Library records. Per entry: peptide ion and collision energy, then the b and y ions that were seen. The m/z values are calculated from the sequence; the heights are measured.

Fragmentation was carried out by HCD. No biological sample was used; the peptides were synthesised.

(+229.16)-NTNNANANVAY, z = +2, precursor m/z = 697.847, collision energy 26
182.081 22 y1+
253.118 20 y2+
445.261 5 b2+
559.304 12 b3+
673.347 34 b4+
744.384 63 b5+
858.427 49 b6+
929.464 61 b7+
1043.507 100 b8+
1142.575 32 b9+
1213.612 5 b10+

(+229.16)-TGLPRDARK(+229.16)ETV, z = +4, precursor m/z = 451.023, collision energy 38
118.086 5 y1+
219.134 7 y2+
331.218 7 b1+
366.219 3 b8+++
377.742 10 b5++
388.239 78 b2+
434.256 3 y9+++
435.256 100 b6++
466.790 100 y6++
470.774 3 b7++
490.958 3 y11+++
501.323 32 b3+
524.303 13 y7++
528.319 3 b10+++
548.825 3 b8++
705.434 3 y4+
735.933 2 y11++

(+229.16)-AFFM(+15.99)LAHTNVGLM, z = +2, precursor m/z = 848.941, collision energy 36
150.058 9 y1+
263.142 6 y2+
301.207 34 b1+
320.164 5 y3+
419.232 5 y4+
448.276 31 b2+
532.283 78 b7++
582.807 65 b8++
595.344 45 b3+
639.829 81 b9++
689.363 31 b10++
717.874 60 b11++
742.380 65 b4+
771.382 10 y7+
855.464 51 b5+
926.501 100 b6+
1063.560 9 b7+

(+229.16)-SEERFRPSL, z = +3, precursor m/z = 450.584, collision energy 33
132.102 8 y1+
219.134 3 y2+
316.187 8 y3+
317.202 9 b1+
366.198 13 b4++
388.232 16 y6++
439.732 4 b5++
446.245 73 b2+
452.754 100 y7++
472.288 5 y4+
517.275 1 y8++
517.783 4 b6++
575.287 10 b3+
619.356 14 y5+

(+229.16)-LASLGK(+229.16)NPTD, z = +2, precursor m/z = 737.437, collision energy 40
235.092 10 y2+
332.145 17 y3+
343.254 100 b1+
414.291 66 b2+
446.188 4 y4+
501.323 67 b3+
514.847 36 b6++
571.869 63 b7++
614.407 33 b4+
620.395 11 b8++
670.919 10 b9++
671.429 31 b5+
803.446 9 y5+
860.468 27 y6+
973.552 11 y7+
1060.584 13 y8+
1131.621 17 y9+
1142.730 4 b7+

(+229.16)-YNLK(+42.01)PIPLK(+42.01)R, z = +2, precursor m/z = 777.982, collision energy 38
175.119 63 y1+
345.224 8 y2+
393.234 48 b1+
444.263 2 b5++
458.309 2 y3+
468.305 2 y7++
507.276 63 b2+
555.361 43 y4+
620.361 44 b3+
668.445 4 y5+
765.498 97 y6+
790.466 100 b4+
887.519 9 b5+
935.604 29 y7+
1000.603 29 b6+
1048.688 14 y8+
1162.731 30 y9+
1210.740 3 b8+
1380.845 6 b9+

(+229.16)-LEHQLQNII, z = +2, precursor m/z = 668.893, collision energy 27
245.186 2 y2+
359.229 2 y3+
369.211 6 b4++
425.753 5 b5++
472.297 2 b2+
487.287 2 y4+
489.782 25 b6++
546.804 100 b7++
603.346 87 b8++
609.356 6 b3+
737.414 6 b4+
850.498 9 b5+
978.557 5 b6+
1092.600 1 b7+

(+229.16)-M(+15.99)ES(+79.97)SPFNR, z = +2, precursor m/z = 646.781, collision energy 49
175.119 100 y1+
289.162 12 y2+
377.206 7 b1+
436.230 3 y3+
506.248 4 b2+
533.283 42 y4+
620.315 21 y5+

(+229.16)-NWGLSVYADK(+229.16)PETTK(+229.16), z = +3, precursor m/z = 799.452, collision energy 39
344.213 49 b1+
376.276 19 y1+
477.323 11 y2+
530.292 16 b2+
578.371 17 y3+
581.366 100 y6++
587.314 21 b3+
638.879 7 y7++
674.398 8 y8++
700.398 18 b4+
707.414 10 y4+
755.930 10 y9++
787.430 23 b5+
796.945 21 b10++
804.466 60 y5+
805.464 20 y10++
845.472 2 b11++
848.980 11 y11++
886.498 13 b6+
909.993 4 b12++
934.032 8 y13++
1027.072 10 y14++
1049.562 11 b7+
1120.599 39 b8+
1161.724 5 y6+
1235.626 32 b9+
1347.788 3 y8+

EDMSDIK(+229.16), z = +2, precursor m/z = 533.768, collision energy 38
245.077 24 b2+
376.117 5 b3+
376.276 100 y1+
489.360 47 y2+
604.387 25 y3+
691.419 27 y4+
822.459 5 y5+

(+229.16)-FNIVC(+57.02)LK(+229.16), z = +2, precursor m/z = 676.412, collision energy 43
376.276 56 y1+
377.239 50 b1+
489.360 25 y2+
491.282 100 b2+
604.366 52 b3+
649.390 42 y3+
703.434 29 b4+
748.459 25 y4+
861.543 6 y5+
863.465 14 b5+
975.586 7 y6+

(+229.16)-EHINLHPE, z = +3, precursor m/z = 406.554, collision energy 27
148.060 2 y1+
245.113 100 y2+
248.639 16 b2++
305.182 4 b3++
359.213 16 b1+
361.695 6 y6++
362.203 54 b4++
382.172 6 y3+
418.745 18 b5++
430.225 1 y7++
487.274 20 b6++
495.256 6 y4+
496.272 60 b2+
609.299 17 y5+
722.383 5 y6+
723.399 18 b4+
836.483 36 b5+